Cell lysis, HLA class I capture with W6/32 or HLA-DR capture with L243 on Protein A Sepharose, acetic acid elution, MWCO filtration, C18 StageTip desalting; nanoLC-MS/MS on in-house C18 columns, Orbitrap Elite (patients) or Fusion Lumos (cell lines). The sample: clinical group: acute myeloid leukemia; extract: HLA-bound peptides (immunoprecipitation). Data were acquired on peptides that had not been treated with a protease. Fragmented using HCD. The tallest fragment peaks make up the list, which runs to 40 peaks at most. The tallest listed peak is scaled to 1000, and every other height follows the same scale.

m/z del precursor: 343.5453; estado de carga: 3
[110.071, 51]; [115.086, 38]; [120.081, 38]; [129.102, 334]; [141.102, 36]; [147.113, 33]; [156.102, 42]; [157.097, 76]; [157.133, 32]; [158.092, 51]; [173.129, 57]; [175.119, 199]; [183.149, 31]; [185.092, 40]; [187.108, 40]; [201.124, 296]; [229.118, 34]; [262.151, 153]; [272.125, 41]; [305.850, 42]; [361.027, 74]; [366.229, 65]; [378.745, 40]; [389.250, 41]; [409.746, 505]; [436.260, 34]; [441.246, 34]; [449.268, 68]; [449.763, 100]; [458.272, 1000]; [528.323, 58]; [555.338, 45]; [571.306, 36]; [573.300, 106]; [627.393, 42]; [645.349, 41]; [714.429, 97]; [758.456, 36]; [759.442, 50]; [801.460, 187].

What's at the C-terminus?
Arginine (R)

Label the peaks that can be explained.
175.119 is y1, 389.250 is y3, 366.229 is y6²⁺, 409.746 is y7²⁺, 458.272 is y8²⁺, 305.850 is y8³⁺, 158.092 is y1-NH3, 528.323 is y4-NH3, 627.393 is y5-NH3, 714.429 is y6-NH3, 801.460 is y7-NH3, 449.268 is y8-H2O²⁺, 449.763 is y8-NH3²⁺, 183.149 is a2, 157.097 is internal PS-CO, 185.092 is internal PS, 187.108 is internal SV, 272.125 is internal PSS

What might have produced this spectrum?
IPSSVRITR
Probability: 0.99